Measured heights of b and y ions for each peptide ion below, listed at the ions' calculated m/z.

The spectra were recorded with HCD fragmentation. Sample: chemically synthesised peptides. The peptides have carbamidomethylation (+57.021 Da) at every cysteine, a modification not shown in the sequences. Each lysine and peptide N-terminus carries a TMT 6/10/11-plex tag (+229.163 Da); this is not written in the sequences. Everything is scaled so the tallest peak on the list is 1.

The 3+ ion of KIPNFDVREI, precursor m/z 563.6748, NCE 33
294.218 → 0.105 b1++
350.760 → 0.228 b2++
456.308 → 0.035 b4++
495.256 → 0.018 y8++
516.314 → 0.509 y4
529.842 → 0.035 b5++
587.355 → 1.000 b6++
636.889 → 0.018 b7++
700.512 → 0.018 b2
989.505 → 0.070 y8

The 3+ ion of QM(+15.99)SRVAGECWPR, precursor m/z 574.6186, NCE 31
175.119 → 1.000 y1
272.172 → 0.423 y2
358.229 → 0.296 b1
374.702 → 0.479 b4++
438.195 → 0.155 y7++
458.251 → 0.268 y3
505.264 → 0.338 b2
565.780 → 0.774 y9++
609.296 → 0.366 y10++
618.282 → 0.859 y4
632.802 → 0.986 b9++
725.842 → 1.000 b10++
747.324 → 0.141 y5
774.368 → 0.183 b11++
804.346 → 0.761 y6
875.383 → 0.916 y7
974.451 → 0.774 y8

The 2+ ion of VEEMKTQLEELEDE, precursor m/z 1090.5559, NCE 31
148.060 → 0.010 y1
263.087 → 0.040 y2
329.239 → 0.120 b1
392.130 → 0.020 y3
458.281 → 0.100 b2
505.214 → 0.020 y4
587.324 → 0.110 b3
652.868 → 0.260 b7++
709.410 → 0.300 b8++
718.364 → 0.050 b4
773.931 → 0.570 b9++
838.453 → 1.000 b10++
894.995 → 0.550 b11++
959.516 → 0.580 b12++
1017.029 → 0.720 b13++
1075.622 → 0.060 b5
1176.670 → 0.020 b6
1304.728 → 0.030 b7
1417.812 → 0.020 b8
1462.747 → 0.010 y10
1546.855 → 0.020 b9

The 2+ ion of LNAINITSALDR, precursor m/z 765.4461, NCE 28
175.119 → 1.000 y1
290.146 → 0.030 y2
343.254 → 0.460 b1
403.230 → 0.020 y3
457.297 → 0.170 b2
528.334 → 0.210 b3
561.299 → 0.040 y5
641.418 → 0.230 b4
662.347 → 0.100 y6
755.461 → 0.200 b5
775.431 → 0.060 y7
868.545 → 0.160 b6
889.474 → 0.190 y8
969.593 → 0.100 b7
1002.558 → 0.140 y9
1056.625 → 0.050 b8
1073.595 → 0.110 y10
1127.662 → 0.070 b9
1187.638 → 0.360 y11
1240.746 → 0.030 b10
1355.773 → 0.350 b11

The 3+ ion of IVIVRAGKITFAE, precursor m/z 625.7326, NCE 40
148.060 → 0.324 y1
219.098 → 0.366 y2
343.254 → 0.845 b1
366.166 → 0.056 y3
405.792 → 0.253 b5++
441.310 → 0.085 b6++
442.323 → 0.817 b2
467.214 → 0.028 y4
469.821 → 0.028 b7++
555.407 → 1.000 b3
648.450 → 0.042 b8++
654.475 → 0.324 b4
660.896 → 0.056 y10++
717.438 → 0.127 y11++
755.516 → 0.056 b10++
766.972 → 0.535 y12++
810.576 → 0.028 b5
829.050 → 0.056 b11++
864.569 → 0.056 b12++
937.556 → 0.042 y6
938.635 → 0.099 b7
994.577 → 0.085 y7
1065.614 → 0.155 y8
1221.715 → 0.028 y9

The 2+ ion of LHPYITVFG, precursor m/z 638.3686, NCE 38
223.108 → 0.172 y2
343.254 → 0.161 b1
370.718 → 0.655 b4++
427.260 → 0.241 b5++
477.784 → 0.115 b6++
480.313 → 1.000 b2
527.318 → 0.023 b7++
577.366 → 0.023 b3
740.429 → 0.138 b4
853.513 → 0.046 b5
954.561 → 0.034 b6
1053.629 → 0.011 b7

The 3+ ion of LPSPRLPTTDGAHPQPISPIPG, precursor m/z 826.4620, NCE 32
173.092 → 1.000 y2
286.176 → 0.021 y3
343.254 → 0.213 b1
383.229 → 0.032 y4
390.750 → 0.021 b5++
470.261 → 0.043 y5
557.306 → 0.032 y11++
654.380 → 0.245 b10++
680.398 → 0.064 y7
682.890 → 0.021 b11++
718.409 → 0.170 b12++
786.938 → 0.851 b13++
835.465 → 0.064 b14++
899.494 → 0.681 b15++
905.509 → 0.032 y9
948.020 → 0.011 b16++
1004.562 → 0.096 b17++
1048.078 → 0.074 b18++
1096.605 → 0.032 b19++
1153.147 → 0.170 b20++
1307.752 → 0.064 b10
1435.811 → 0.064 b12
1572.870 → 0.064 b13

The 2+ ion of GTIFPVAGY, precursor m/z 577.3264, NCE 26
182.081 → 0.300 y1
239.103 → 0.240 y2
310.140 → 0.090 y3
501.323 → 0.120 b3
506.261 → 0.110 y5
648.392 → 1.000 b4
745.445 → 0.050 b5
844.513 → 0.580 b6
915.550 → 0.300 b7
972.572 → 0.140 b8

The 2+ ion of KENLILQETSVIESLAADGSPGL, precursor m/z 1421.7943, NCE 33
286.176 → 1.000 y3
373.208 → 0.110 y4
587.428 → 0.080 b1
616.294 → 0.090 y7
687.331 → 0.040 y8
716.471 → 0.080 b2
857.511 → 0.540 b11++
914.053 → 0.590 b12++
943.598 → 0.150 b4
978.575 → 0.790 b13++
1022.091 → 0.540 b14++
1056.682 → 0.330 b5
1078.633 → 0.090 b15++
1114.151 → 0.460 b16++
1149.670 → 0.090 b17++
1169.766 → 0.240 b6
1207.183 → 0.280 b18++
1235.694 → 0.140 b19++
1279.210 → 0.150 b20++
1297.824 → 0.160 b7
1426.867 → 0.160 b8
1527.915 → 0.080 b9
1714.015 → 0.060 b11

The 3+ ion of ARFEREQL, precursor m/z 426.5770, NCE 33
132.102 → 0.364 y1
229.158 → 0.491 b2++
260.160 → 0.036 y2
301.207 → 0.146 b1
302.692 → 0.073 b3++
367.213 → 0.418 b4++
445.264 → 0.127 b5++
489.262 → 0.055 y7++
509.785 → 1.000 b6++
545.304 → 0.146 y4
573.815 → 0.018 b7++
674.347 → 0.073 y5
733.419 → 0.018 b4
821.415 → 0.127 y6

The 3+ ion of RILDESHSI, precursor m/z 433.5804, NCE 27
110.071 → 0.408 H immonium
132.102 → 0.132 y1
193.639 → 0.026 b1++
219.134 → 0.645 y2
306.723 → 0.013 b3++
356.193 → 0.026 y3
364.237 → 0.369 b4++
428.758 → 0.250 b5++
443.225 → 0.039 y4
472.274 → 0.671 b6++
540.804 → 1.000 b7++
572.267 → 0.026 y5
584.320 → 0.237 b8++
687.294 → 0.026 y6
727.466 → 0.026 b4
856.509 → 0.013 b5
943.541 → 0.079 b6

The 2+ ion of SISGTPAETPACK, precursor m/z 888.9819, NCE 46
317.202 → 1.000 b1
376.276 → 0.250 y1
430.286 → 0.330 b2
517.318 → 0.330 b3
536.306 → 0.260 y2
574.340 → 0.350 b4
607.344 → 0.080 y3
675.387 → 0.270 b5
704.396 → 0.380 y4
772.440 → 0.010 b6
805.444 → 0.050 y5
843.477 → 0.060 b7
934.487 → 0.010 y6
972.520 → 0.040 b8
1005.524 → 0.010 y7
1102.576 → 0.020 y8